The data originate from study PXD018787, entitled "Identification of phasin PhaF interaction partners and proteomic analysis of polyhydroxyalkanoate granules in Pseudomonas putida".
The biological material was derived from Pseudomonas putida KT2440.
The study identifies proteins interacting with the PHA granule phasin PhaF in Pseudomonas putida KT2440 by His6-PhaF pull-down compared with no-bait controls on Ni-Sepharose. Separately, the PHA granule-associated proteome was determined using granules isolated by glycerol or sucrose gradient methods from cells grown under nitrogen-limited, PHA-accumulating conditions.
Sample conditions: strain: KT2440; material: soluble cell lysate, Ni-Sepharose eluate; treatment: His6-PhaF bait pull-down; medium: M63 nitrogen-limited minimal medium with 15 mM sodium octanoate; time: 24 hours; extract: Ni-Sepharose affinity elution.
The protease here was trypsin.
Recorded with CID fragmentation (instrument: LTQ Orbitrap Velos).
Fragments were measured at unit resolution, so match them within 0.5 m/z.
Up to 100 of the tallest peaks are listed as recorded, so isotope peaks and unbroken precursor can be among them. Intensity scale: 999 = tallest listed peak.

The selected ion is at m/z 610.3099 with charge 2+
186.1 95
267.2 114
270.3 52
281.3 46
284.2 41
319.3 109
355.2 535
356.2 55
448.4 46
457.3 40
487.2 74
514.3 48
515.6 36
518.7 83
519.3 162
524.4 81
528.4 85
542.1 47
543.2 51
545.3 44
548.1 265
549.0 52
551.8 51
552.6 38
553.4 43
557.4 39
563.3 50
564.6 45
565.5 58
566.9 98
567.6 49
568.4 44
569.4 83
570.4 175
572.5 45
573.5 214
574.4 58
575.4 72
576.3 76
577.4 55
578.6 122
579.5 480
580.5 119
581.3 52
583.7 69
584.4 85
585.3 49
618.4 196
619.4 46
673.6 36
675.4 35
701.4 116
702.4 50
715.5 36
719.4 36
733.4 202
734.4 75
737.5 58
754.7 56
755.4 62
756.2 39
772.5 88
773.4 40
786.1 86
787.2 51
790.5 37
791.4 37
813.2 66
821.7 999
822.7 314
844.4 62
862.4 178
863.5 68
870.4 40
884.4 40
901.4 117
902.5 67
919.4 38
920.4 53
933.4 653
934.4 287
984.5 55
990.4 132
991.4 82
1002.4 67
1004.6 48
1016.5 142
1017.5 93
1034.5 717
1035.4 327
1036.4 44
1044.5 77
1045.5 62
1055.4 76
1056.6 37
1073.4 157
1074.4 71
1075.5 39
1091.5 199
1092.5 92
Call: K(cam)TAEDVAETAK
Confidence in the match: low, 40%
Alternative assignments: (cam)-KTAEDVAETAK - very low, 35%
Positional isomers that this scan does not fully resolve.
Annotation for the leading candidate:
270.3,b2-NH3
319.3,y3
448.4,y4
487.2,b4
519.3,y5
618.4,y6
619.4,y6 isotope
701.4,b6
702.4,b6 isotope
733.4,y7
734.4,y7 isotope
755.4,b7-NH3
756.2,b7-NH3 isotope
772.5,b7
773.4,b7 isotope
844.4,y8-H2O
862.4,y8
863.5,y8 isotope
884.4,b8-NH3
901.4,b8
902.5,b8 isotope
933.4,y9
934.4,y9 isotope
984.5,b9-H2O
1002.4,b9
1016.5,y10-H2O
1034.5,y10
1035.4,y10 isotope
1073.4,b10
1074.4,b10 isotope